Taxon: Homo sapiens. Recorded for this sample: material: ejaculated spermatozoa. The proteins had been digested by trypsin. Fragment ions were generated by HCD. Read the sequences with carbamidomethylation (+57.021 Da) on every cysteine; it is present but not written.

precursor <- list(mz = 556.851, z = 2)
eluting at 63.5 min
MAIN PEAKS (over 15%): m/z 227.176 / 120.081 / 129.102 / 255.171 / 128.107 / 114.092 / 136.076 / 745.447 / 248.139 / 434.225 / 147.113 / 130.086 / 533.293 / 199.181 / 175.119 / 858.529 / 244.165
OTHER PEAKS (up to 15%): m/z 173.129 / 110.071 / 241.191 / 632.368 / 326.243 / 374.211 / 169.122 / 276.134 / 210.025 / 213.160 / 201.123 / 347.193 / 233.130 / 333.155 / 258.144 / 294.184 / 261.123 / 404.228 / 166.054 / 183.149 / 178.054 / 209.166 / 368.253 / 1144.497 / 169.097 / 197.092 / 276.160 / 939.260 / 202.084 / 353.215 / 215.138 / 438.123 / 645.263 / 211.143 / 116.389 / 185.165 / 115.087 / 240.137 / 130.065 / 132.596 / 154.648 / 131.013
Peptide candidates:
* [Acetyl]-VLILVVSAEK: 99%
Modifications: acetylation on the N-terminus
Calculated mass: 1111.6853 Da
Protein's organism: Homo sapiens
Annotation: [(114.092, "a1"), (129.102, "y1-H2O"), (130.086, "y1-NH3"), (147.113, "y1"), (185.165, "LV-CO internal"), (213.160, "LV internal"), (227.176, "a2"), (255.171, "b2"), (258.144, "y2-H2O"), (276.160, "y2"), (326.243, "ILV internal"), (347.193, "y3"), (368.253, "b3"), (434.225, "y4"), (533.293, "y5"), (632.368, "y6"), (745.447, "y7"), (858.529, "y8")]